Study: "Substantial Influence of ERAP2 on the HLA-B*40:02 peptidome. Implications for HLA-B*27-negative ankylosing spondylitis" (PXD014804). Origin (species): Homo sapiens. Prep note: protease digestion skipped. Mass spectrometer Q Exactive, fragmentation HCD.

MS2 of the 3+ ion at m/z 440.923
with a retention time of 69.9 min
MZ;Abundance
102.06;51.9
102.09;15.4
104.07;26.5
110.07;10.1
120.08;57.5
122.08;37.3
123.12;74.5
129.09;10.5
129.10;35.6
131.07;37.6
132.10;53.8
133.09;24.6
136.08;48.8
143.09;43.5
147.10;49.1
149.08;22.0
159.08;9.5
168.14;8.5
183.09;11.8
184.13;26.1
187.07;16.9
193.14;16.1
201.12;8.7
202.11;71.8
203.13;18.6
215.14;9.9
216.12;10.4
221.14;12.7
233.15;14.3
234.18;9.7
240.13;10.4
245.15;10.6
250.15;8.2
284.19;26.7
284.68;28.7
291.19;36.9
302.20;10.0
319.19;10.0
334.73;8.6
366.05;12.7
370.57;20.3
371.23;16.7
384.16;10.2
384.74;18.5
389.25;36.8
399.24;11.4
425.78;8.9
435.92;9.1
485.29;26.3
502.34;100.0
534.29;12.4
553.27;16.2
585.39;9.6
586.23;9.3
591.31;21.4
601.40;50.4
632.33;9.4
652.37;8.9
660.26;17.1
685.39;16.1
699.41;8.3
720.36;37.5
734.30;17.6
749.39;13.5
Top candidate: KELYGEVIRTL (very high, 99%)
Matched intensity: 31% | Protein: Phosphatidylinositol 3,4,5-trisphosphate 5-phosphatase 1 (INPP5D, Q92835) | Residues: 218-228 | Residues whose order the peaks leave open: K1-L3
Ion assignments: 102.06 = immonium E; 132.10 = y1; 136.08 = immonium Y; 215.14 = y2-18; 233.15 = y2; 240.13 = b2-18; 371.23 = b3; 389.25 = y3; 502.34 = y4; 534.29 = b4; 591.31 = b5; 601.40 = y5; 720.36 = b6